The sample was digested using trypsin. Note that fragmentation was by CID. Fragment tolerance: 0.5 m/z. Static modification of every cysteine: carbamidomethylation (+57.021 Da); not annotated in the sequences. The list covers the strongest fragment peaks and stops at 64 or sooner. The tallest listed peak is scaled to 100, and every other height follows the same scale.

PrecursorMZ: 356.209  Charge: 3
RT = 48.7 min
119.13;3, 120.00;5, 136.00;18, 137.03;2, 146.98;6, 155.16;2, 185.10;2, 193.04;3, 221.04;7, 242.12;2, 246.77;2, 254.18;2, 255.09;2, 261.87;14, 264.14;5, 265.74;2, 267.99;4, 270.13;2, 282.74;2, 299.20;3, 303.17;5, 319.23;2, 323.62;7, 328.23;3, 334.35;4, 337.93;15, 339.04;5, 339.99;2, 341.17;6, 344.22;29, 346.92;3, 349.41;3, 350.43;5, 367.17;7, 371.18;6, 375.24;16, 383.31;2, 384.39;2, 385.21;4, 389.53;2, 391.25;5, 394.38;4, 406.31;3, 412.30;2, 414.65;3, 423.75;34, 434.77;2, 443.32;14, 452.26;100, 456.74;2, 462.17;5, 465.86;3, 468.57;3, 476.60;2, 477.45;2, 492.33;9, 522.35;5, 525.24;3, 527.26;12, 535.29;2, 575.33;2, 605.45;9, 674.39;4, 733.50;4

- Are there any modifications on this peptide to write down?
  Yes, a heavy SILAC label on K9.

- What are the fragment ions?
  - y2 +VK(+8), 254.18
- y3 +H, 391.25
- y4 +T, 492.33
- y5 +L, 605.45
- y5^2, 303.17
- y6 +Q, 733.50
- y7^2 +I, 423.75
- y8^2 +G, 452.26
- b2 +YG, 221.04
- b4 +IQ, 462.17
- b5 +L, 575.33
- y8-18^2, 443.32
- imm. Y, 136.00

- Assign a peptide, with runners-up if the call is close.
  YGIQLTHVK(+8) - 99%

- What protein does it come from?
  Coproporphyrin III ferrochelatase (cpfC, P64124), residues 135 to 143.

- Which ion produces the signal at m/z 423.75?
  m/z 423.75 is assigned as y7^2, that is, the last 7 residues (IQLTHVK), charge 2+.

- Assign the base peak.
  Peak m/z 452.26 -> y8^2: the last 8 residues (GIQLTHVK), charge 2+.